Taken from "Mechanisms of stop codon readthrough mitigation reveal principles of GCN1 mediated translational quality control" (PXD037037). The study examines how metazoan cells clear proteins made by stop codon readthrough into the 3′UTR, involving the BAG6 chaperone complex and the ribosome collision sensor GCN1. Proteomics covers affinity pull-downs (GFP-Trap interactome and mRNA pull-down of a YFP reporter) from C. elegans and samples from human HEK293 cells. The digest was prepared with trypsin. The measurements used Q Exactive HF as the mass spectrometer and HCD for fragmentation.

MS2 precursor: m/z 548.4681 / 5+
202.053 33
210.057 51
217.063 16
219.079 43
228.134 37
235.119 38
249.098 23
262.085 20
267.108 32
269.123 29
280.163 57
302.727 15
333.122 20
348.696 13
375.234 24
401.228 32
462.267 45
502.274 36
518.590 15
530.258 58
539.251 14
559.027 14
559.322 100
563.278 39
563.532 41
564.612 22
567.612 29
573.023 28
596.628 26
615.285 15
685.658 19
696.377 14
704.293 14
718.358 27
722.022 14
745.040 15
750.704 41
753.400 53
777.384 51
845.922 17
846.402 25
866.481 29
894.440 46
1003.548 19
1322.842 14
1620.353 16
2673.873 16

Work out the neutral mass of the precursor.
It comes to 2737.304 Da, via (m/z − 1.00728) × 5.

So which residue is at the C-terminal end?
Arginine [R].

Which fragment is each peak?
{"375.234": "y_3", "462.267": "y_4", "559.322": "y_5", "280.163": "y_5²⁺", "696.377": "y_6", "348.696": "y_6²⁺", "753.400": "y_7", "866.481": "y_8", "1003.548": "y_9", "502.274": "y_9²⁺", "777.384": "y_15²⁺", "518.590": "y_15³⁺", "845.922": "y_16²⁺", "894.440": "y_17²⁺", "596.628": "y_17³⁺", "718.358": "y_20³⁺", "750.704": "y_21³⁺", "228.134": "b_3", "219.079": "int(AM[Oxidation])", "235.119": "int(HP)", "249.098": "int(EH-H2O)", "262.085": "int(M[Oxidation]N)", "267.108": "int(EH)", "333.122": "int(AM[Oxidation]N)"}

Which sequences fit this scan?
GVAM[Oxidation]NPVEHPHGGGNHQHIGHPSTVR, 99%

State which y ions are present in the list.
y3, y4, y5, y6, y7, y8, y9, y15, y16, y17, y20 and y21.